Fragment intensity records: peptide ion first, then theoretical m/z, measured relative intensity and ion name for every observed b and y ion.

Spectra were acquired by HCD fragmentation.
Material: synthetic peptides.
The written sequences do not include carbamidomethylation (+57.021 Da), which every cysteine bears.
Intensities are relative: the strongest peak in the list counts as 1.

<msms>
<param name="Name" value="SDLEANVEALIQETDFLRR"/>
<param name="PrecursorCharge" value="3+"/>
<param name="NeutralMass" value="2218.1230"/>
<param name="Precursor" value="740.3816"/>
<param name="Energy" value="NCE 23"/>
<msms>
  <ion mz="203.066" intensity="0.090" label="b(2)"/>
  <ion mz="316.150" intensity="0.150" label="b(3)"/>
  <ion mz="445.193" intensity="0.130" label="b(4)"/>
  <ion mz="516.230" intensity="0.070" label="b(5)"/>
  <ion mz="589.320" intensity="0.020" label="y(9)^2"/>
  <ion mz="591.373" intensity="0.010" label="y(4)"/>
  <ion mz="630.273" intensity="0.020" label="b(6)"/>
  <ion mz="645.862" intensity="0.020" label="y(10)^2"/>
  <ion mz="681.380" intensity="0.070" label="y(11)^2"/>
  <ion mz="729.341" intensity="0.040" label="b(7)"/>
  <ion mz="745.902" intensity="0.430" label="y(12)^2"/>
  <ion mz="795.436" intensity="0.220" label="y(13)^2"/>
  <ion mz="852.457" intensity="0.500" label="y(14)^2"/>
  <ion mz="887.976" intensity="1.000" label="y(15)^2"/>
  <ion mz="952.497" intensity="0.710" label="y(16)^2"/>
  <ion mz="1009.039" intensity="0.250" label="y(17)^2"/>
  <ion mz="1066.553" intensity="0.020" label="y(18)^2"/>
</msms>
</msms>

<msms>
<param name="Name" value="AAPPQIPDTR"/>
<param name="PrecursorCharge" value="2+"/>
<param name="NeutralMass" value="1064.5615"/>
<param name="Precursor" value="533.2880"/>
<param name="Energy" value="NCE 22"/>
<msms>
  <ion mz="276.167" intensity="0.050" label="y(2)"/>
  <ion mz="462.251" intensity="1.000" label="y(8)^2"/>
  <ion mz="488.246" intensity="0.010" label="y(4)"/>
  <ion mz="826.442" intensity="0.020" label="y(7)"/>
</msms>
</msms>